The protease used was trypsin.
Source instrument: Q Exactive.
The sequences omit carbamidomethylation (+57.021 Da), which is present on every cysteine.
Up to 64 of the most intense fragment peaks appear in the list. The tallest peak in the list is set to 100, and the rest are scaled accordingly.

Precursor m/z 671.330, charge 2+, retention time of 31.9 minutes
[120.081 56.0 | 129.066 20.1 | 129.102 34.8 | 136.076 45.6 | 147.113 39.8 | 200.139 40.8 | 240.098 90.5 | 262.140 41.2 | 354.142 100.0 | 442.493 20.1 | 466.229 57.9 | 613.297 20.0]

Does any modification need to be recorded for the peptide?
Yes (cyclisation to pyroglutamate on the N-terminus).

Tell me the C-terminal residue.
K, that is, lysine.

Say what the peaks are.
  147.11 y1 +K
  262.14 y2 +D
  466.23 y4 +GF
  613.30 y5 +F
  240.10 b2 +[Gln->pyro-Glu]-QQ
  354.14 b3 +N
  129.10 y1-18
  120.08 immonium F
  136.08 immonium Y

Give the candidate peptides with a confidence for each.
[Gln->pyro-Glu]-QQNIVYFGFDK [0.99]

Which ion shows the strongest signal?
It is b3 at m/z 354.142: the first 3 residues (QQN), charge 1+.

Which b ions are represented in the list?
b2 and b3.

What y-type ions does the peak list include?
y1, y2, y4 and y5.